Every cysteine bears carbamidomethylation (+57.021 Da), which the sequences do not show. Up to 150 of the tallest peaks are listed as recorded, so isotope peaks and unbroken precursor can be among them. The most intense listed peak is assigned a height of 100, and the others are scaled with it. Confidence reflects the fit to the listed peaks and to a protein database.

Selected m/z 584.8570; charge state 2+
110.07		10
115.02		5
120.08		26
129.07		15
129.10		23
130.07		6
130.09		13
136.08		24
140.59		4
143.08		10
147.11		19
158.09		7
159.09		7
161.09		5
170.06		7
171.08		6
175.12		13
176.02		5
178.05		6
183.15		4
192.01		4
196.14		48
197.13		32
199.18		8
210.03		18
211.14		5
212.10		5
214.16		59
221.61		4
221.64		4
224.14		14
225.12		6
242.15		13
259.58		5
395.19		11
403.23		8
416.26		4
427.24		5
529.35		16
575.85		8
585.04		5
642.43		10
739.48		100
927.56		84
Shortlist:
1) QISTPLLQLR (secure)
Modified residues: none; Theoretical neutral mass: 1167.6976 Da; Mass error: +1.6 ppm; Intensity explained: 50%; Backbone bonds with an ion: 6 of 9; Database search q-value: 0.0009; Order not fixed by the main ion series: Q1-I2, S3-T4, Q8-L9
Annotation: 158.09 (y1-NH3); 175.12 (y1); 183.15 (internal-PL-CO); 211.14 (internal-PL); 214.16 (a2); 224.14 (b2-H2O); 225.12 (b2-NH3); 242.15 (b2); 416.26 (y3); 529.35 (y4); 575.85 (precursor-H2O²⁺); 642.43 (y5); 739.48 (y6); 927.56 (y8)

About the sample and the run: Protease used: trypsin. Acquired on Orbitrap Fusion. These are deconvoluted peaks, so an ion of higher charge, the precursor included, can appear at its 1+ m/z.